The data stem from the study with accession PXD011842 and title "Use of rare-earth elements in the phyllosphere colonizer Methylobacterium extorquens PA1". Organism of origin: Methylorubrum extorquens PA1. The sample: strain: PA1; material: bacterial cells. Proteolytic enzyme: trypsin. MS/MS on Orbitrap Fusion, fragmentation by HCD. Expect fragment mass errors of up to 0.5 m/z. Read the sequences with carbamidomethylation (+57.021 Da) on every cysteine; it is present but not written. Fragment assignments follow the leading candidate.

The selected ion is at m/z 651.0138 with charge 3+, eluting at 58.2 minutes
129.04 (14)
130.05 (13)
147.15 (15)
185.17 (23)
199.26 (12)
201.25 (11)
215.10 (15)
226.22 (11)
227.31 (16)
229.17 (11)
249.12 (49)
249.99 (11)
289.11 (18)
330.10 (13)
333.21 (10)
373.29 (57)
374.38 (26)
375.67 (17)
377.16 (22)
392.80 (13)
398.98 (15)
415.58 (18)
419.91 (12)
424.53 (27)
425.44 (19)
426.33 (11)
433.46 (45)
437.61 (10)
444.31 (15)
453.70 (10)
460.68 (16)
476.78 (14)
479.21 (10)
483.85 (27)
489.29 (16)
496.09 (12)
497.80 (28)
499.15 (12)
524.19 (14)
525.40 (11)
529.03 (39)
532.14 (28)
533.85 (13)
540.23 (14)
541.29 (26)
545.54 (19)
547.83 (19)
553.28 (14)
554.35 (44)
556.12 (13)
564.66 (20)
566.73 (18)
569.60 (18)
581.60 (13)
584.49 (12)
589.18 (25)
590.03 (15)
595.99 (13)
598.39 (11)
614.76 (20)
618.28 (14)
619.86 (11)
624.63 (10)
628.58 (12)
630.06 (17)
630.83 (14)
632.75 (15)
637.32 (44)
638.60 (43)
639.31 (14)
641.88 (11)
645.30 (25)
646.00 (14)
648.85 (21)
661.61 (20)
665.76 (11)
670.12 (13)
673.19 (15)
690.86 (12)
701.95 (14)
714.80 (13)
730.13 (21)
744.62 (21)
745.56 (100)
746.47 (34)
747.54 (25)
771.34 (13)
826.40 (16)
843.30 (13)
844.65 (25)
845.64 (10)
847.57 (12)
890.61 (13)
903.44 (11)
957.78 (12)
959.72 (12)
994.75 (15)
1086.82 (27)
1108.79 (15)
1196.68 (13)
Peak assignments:
* 147.15 = y1
* 249.12 = b2
* 373.29 = y3
* 377.16 = b3
* 433.46 = b7²⁺
* 444.31 = y4
* 545.54 = y5 or b9-H2O²⁺
* 554.35 = b9²⁺
* 638.60 = b5 or b11-H2O²⁺
* 645.30 = p-H2O³⁺
* 714.80 = y13²⁺
* 745.56 = y7
* 746.47 = y7 iso1
* 844.65 = y8
* 845.64 = y8 iso1
* 847.57 = b7-H2O
* 903.44 = b16²⁺
* 957.78 = y9
* 994.75 = b8
* 1086.82 = y10
Suggested sequence: [Gln->pyro-Glu]-QHQFNKVELVSITAPEK [99%]
Modified residues: cyclisation to pyroglutamate on the N-terminus
Elemental formula: C88H139N23O27
Calculated monoisotopic mass: 1950.0211 Da
Precursor mass error: -0.8 ppm
Intensity explained: 31%
Order taken from the database: Q1-H2, N5-V7, S11-T13, P15-E16